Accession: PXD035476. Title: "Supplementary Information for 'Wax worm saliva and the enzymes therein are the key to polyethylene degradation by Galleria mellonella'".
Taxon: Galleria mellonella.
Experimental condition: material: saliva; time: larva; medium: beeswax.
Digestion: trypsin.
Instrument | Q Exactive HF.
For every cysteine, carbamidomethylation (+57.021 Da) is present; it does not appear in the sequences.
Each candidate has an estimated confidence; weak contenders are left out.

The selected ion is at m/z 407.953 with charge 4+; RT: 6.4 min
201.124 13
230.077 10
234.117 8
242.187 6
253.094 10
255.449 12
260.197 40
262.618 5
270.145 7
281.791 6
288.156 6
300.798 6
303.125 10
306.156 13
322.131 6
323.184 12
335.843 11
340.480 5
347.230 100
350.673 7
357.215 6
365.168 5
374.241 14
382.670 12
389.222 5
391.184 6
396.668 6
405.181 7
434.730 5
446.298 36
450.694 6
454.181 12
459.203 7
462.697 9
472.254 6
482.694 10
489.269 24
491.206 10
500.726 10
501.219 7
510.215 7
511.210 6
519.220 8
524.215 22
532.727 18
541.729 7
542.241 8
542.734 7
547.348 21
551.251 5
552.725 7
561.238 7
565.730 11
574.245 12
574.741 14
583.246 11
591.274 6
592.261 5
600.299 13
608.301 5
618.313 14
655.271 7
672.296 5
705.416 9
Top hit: KGHM[+15.9949]AMHDGTTVSLK
Confidence: toss-up
Lower-ranked matches: KGHMAM[+15.9949]HDGTTVSLK [toss-up]
Source protein: Basic juvenile hormone-suppressible protein 1 (LOC113509921, A0A6J1WF64)
Interpreted peaks (first sequence):
* 347.230 = y3
* 260.197 = y2
* 446.298 = y4
* 547.348 = y5
* 532.727 = b10-H2O(2+)
* 201.124 = TV internal
* 306.156 = b3-NH3
* 323.184 = b3
* 454.181 = b8-NH3(2+)
* 583.246 = b11-H2O(2+)
* 253.094 = HD internal
* 482.694 = b9-NH3(2+)
* 491.206 = b9(2+)
* 705.416 = y7
* 462.697 = b8(2+)
* 270.145 = TVS-H2O internal
* 405.181 = b7(2+)
* 541.729 = b10(2+)
* 655.271 = b6-NH3
* 396.668 = b7-NH3(2+)
* 242.187 = y2-H2O
* 288.156 = TVS internal
* 262.618 = b5-NH3(2+)
* 592.261 = b11(2+)
* 672.296 = b6
* 608.301 = b6-CH4SO